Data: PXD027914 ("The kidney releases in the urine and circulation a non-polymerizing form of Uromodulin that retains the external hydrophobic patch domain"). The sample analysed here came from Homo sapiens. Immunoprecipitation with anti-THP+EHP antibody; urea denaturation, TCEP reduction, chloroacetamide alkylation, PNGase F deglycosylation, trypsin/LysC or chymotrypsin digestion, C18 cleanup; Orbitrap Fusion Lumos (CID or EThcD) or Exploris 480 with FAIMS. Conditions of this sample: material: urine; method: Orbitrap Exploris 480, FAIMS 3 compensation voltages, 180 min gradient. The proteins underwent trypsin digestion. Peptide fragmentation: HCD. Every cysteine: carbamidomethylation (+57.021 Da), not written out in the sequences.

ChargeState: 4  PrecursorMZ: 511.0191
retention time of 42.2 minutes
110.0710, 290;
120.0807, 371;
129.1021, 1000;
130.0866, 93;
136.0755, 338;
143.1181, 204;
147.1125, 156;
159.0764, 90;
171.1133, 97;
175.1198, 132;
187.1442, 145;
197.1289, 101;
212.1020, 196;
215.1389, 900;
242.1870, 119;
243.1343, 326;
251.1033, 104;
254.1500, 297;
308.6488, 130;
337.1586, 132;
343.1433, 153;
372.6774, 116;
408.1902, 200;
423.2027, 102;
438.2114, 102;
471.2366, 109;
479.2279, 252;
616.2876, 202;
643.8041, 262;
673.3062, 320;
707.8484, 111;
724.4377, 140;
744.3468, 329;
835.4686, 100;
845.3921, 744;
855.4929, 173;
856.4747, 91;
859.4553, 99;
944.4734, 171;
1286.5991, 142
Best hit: LEGTLLKPNMVTAGHACTK, probability 0.99
Species: Homo sapiens | Observed mass: 2040.047 Da | Termini: one end was not made by the enzyme | Order taken from the database: L1-E2, G3-L6, P8-M10, C17-T18
Ions assigned: y1-H2O at 129.1021, a2 at 215.1389, y8 at 845.3921, y7 at 744.3468, b2 at 243.1343, y6 at 673.3062, immonium H at 110.0710, y12^2 at 643.8041, y4 at 479.2279, y5 at 616.2876, y3 at 408.1902, int. PN at 212.1020, y9 at 944.4734, y1 at 147.1125, int. PNM at 343.1433, y12 at 1286.5991, y6^2 at 337.1586, y5^2 at 308.6488, int. LK at 242.1870, y7^2 at 372.6774, y13^2 at 707.8484, int. KPNM at 471.2366, y8^2 at 423.2027, y1-NH3 at 130.0866, int. GT at 159.0764